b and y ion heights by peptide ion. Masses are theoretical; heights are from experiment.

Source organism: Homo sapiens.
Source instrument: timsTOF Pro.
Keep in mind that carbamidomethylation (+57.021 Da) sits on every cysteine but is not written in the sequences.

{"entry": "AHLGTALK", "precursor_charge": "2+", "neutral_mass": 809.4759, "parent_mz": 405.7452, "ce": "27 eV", "mass_to_charge": [209.1033, 260.1969, 322.1874, 331.2340, 379.2088, 432.2816, 480.2565, 489.3031, 551.2936, 602.3872, 664.3777, 739.4461], "intensity": [1929, 2580, 2320, 3955, 4150, 2353, 5000, 2942, 9999, 8398, 2680, 6664], "annotation": ["b2", "y2", "b3", "y3", "b4", "y4", "b5", "y5", "b6", "y6", "b7", "y7"]}

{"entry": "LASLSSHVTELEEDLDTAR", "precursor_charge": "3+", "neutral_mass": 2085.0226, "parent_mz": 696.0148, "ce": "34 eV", "mass_to_charge": [288.1610, 347.2037, 462.2307, 472.2766, 513.2667, 559.3086, 575.3148, 634.3301, 646.3043, 690.3417, 698.8514, 756.3648, 819.3843, 851.4000, 907.9420, 948.4269, 951.4580, 1025.5262, 1061.5110, 1190.5536, 1390.6697], "intensity": [9999, 9018, 5620, 6928, 5097, 7319, 2942, 3593, 3005, 6469, 8495, 4314, 4248, 8886, 4575, 3530, 6733, 5229, 8432, 654, 5361], "annotation": ["y5^2", "y3", "y4", "b5", "b10^2", "b6", "y5", "b12^2", "y11^2", "y6", "b13^2", "b14^2", "y7", "y15^2", "y16^2", "y8", "y17^2", "b10", "y9", "y10", "y12"]}

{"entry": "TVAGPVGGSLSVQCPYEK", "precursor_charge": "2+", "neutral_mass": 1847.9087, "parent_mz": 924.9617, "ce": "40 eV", "mass_to_charge": [525.3031, 536.2715, 582.3246, 639.3461, 696.3021, 726.3781, 824.3607, 839.4622, 926.4942, 1010.4612, 1123.5452, 1210.5773, 1324.6202], "intensity": [5156, 9999, 5312, 6484, 7890, 4921, 7577, 6796, 3125, 5156, 5000, 4218, 6171], "annotation": ["b6", "y4", "b7", "b8", "y5", "b9", "y6", "b10", "b11", "y8", "y9", "y10", "y12"]}

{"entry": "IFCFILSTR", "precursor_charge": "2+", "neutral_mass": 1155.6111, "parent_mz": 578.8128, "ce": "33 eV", "mass_to_charge": [261.1598, 363.1987, 568.2588, 681.3429, 896.4658, 1043.5343], "intensity": [5532, 4113, 2978, 5248, 6240, 9999], "annotation": ["b2", "y3", "b4", "b5", "y7", "y8"]}

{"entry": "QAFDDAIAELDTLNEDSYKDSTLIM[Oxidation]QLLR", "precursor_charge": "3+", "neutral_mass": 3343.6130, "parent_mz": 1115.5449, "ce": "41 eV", "mass_to_charge": [676.3810, 761.3464, 961.4261, 1078.5488, 1136.0623, 1192.6044, 1257.1256, 1292.6442, 1349.1862, 1583.8462], "intensity": [7392, 9237, 6410, 6523, 9999, 6845, 8476, 9457, 7172, 8041], "annotation": ["y5", "b7", "b9", "y18^2", "y19^2", "y20^2", "y21^2", "y22^2", "y23^2", "y13"]}

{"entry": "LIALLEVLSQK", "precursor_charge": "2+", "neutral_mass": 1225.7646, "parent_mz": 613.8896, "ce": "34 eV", "mass_to_charge": [227.1754, 275.1714, 298.2125, 362.2034, 411.2966, 475.2875, 524.3807, 574.3559, 653.4232, 703.3985, 752.4916, 816.4825, 865.5757, 929.5666, 952.6077, 1000.6037, 1113.6877], "intensity": [2186, 810, 4126, 4941, 555, 3835, 324, 2237, 521, 5048, 659, 6552, 199, 2939, 231, 9999, 895], "annotation": ["b2", "y2", "b3", "y3", "b4", "y4", "b5", "y5", "b6", "y6", "b7", "y7", "b8", "y8", "b9", "y9", "y10"]}